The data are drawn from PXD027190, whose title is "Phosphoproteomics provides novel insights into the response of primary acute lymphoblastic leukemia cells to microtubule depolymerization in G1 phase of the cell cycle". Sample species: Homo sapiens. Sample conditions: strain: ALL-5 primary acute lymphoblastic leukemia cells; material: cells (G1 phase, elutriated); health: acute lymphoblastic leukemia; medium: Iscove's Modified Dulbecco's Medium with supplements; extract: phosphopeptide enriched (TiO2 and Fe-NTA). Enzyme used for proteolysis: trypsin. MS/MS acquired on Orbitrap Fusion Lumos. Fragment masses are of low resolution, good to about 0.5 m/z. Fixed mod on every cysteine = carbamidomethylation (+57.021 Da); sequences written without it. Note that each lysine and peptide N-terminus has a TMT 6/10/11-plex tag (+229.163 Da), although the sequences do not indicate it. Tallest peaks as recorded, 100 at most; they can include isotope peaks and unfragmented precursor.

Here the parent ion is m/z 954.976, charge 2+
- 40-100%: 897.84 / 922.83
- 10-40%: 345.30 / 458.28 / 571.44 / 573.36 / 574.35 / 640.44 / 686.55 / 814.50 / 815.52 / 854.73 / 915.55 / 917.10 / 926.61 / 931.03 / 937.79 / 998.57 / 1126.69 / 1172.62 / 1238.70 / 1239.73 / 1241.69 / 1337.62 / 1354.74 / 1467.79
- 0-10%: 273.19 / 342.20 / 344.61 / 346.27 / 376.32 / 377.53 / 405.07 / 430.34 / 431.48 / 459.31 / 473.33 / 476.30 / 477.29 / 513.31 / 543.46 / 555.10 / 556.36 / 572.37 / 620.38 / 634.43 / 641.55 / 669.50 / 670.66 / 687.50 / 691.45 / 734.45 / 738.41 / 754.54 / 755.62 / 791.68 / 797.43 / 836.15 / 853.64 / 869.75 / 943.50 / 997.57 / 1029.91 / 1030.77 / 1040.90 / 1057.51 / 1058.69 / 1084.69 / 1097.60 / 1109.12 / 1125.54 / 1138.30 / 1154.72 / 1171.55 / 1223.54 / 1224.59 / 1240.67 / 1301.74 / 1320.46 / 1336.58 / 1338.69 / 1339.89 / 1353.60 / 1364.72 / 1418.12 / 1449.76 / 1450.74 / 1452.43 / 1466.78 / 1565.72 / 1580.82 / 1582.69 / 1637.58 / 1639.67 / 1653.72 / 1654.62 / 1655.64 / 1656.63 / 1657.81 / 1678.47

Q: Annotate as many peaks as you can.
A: 573.36 y5, 345.30 y3 or b1, 458.28 b2 or y4-18, 1238.70 b9-98, 926.61 y8-17, 571.44 b3, 640.44 b4-98, 814.50 y7, 686.55 y6, 1125.54 b8-98, 943.50 y8, 997.57 b7-98, 754.54 b5-98, 430.34 a2, 556.36 y5-17, 687.50 y6 13C, 1171.55 y10, 1336.58 b9, 1057.51 y9, 797.43 y7-17, 641.55 b4-98 13C, 543.46 a3, 1223.54 b8, 738.41 b4, 669.50 y6-17, 476.30 y4

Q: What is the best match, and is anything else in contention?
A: DLIS(ph)NNEQLPMLGR (0.99)

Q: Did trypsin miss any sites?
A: None present.

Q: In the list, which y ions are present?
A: y4, y5, y6, y7, y8, y9 and y10.